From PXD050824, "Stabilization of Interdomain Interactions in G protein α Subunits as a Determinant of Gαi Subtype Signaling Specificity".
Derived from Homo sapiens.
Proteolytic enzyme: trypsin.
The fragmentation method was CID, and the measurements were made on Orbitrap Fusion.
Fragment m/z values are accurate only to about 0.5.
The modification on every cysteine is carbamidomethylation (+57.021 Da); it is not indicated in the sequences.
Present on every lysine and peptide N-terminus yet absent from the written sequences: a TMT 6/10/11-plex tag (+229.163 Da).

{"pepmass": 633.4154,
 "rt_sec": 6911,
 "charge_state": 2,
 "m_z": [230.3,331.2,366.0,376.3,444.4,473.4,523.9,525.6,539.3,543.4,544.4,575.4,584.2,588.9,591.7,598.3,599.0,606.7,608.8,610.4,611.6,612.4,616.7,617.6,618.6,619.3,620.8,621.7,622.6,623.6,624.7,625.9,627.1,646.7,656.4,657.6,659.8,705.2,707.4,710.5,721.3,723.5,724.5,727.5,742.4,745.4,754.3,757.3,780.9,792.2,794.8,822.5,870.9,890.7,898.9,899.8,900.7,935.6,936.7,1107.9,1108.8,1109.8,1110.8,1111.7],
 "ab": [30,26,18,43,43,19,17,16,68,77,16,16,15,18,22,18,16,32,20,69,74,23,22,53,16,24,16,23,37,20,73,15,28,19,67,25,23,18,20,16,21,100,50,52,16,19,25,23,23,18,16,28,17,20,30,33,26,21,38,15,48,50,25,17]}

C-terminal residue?
K = lysine.

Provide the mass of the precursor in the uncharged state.
M = (m/z − 1.00728) × 2 = 1264.816 Da.

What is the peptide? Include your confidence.
TLVLAYK (confidence 0.99)

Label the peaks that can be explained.
- 331.2: b1+
- 376.3: y1+
- 444.4: b2+
- 539.3: y2+
- 543.4: b3+
- 544.4: b3+ 13C
- 610.4: y3+
- 624.7: precursor-H2O++
- 656.4: b4+
- 723.5: y4+
- 724.5: y4+ 13C
- 727.5: b5+
- 822.5: y5+
- 890.7: b6+
- 935.6: y6+

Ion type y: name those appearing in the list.
y1, y2, y3, y4, y5 and y6.

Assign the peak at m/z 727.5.
Ion: b5+. m/z: 727.5. Corresponds to the first 5 residues (TLVLA), charge 1+.

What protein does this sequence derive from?
Phospholipid-transporting ATPase ID (ATP8B2, P98198), residues 614 to 620.

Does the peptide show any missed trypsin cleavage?
The peptide contains none.